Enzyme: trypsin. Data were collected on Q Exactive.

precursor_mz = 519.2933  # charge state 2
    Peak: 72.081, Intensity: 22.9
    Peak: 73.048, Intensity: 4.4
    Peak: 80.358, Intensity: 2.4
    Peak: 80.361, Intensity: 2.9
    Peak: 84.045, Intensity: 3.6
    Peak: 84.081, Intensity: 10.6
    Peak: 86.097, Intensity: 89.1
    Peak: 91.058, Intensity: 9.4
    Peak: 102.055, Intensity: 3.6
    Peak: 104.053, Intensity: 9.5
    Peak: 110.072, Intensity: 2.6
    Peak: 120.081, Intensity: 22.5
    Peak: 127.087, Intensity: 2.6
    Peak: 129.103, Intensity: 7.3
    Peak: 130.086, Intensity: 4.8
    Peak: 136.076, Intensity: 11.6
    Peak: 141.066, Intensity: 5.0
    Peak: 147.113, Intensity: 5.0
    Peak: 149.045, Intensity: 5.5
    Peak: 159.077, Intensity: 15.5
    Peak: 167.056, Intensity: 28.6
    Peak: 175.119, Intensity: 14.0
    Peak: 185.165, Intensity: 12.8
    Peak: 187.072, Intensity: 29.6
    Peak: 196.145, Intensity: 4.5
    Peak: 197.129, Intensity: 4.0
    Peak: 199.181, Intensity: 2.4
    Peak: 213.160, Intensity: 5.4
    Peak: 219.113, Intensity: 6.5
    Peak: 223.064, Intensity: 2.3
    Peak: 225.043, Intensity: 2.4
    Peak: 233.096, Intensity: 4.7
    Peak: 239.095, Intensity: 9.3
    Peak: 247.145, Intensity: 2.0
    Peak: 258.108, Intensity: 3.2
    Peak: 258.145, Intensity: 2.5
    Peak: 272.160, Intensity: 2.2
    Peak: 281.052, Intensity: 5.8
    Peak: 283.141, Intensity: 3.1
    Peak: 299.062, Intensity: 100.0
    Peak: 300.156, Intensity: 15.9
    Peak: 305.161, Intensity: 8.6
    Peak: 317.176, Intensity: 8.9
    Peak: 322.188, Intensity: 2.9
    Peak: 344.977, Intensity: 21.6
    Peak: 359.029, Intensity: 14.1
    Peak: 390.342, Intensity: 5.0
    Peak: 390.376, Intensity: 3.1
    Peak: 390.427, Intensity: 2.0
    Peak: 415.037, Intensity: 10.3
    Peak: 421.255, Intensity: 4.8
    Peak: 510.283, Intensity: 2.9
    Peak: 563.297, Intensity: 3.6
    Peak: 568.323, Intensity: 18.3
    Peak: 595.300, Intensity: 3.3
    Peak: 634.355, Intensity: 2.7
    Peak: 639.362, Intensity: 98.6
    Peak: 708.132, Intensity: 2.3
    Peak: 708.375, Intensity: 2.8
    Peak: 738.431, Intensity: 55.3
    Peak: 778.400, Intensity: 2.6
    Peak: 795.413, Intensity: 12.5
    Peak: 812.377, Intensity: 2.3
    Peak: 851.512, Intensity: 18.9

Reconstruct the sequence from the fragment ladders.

The precursor appears at m/z 519.2933 with charge 2+; its neutral mass is 1036.572 Da.

In the y series, reading runs from the C-terminus and begins at water plus a proton (19.018):
y1 175.119: +156.101 = R
y2 322.188: +147.069 = F
y3 421.255: +99.067 = V
y4 568.323: +147.068 = F
y5 639.362: +71.039 = A
y6 738.431: +99.069 = V
y7 851.512: +113.081 = L/I
What is left from the last y ion to MH+: 186.07 = possibly W, or A + D, or E + G

b ladder, starting at 1.007 for a proton, read from the N-terminus:
b 187.072: +186.065 = possibly W, or A + D, or E + G
b 300.156: +113.084 = L/I

Combined: (186.065 Da)LVAFVFR. These steps give only the mass of each gap. Mass does not tell L from I, so L stands for either.

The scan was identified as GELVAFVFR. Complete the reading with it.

GE accounts for the 186.065 gap (calc. 186.064).
Total: 1036.571 Da calculated, 1036.572 Da from the precursor.

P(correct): 0.99
Assigned peaks:
175.119	y1
322.188	y2
421.255	y3
568.323	y4
639.362	y5
738.431	y6
851.512	y7
187.072	b2
300.156	b3
305.161	y2-NH3
159.077	a2
272.160	a3
510.283	precursor-H2O^2
185.165	internal LV-CO
213.160	internal LV
219.113	internal AF
247.145	internal FV
72.081	V immonium
84.045	E-H2O immonium
86.097	L/I immonium
102.055	E immonium
120.081	F immonium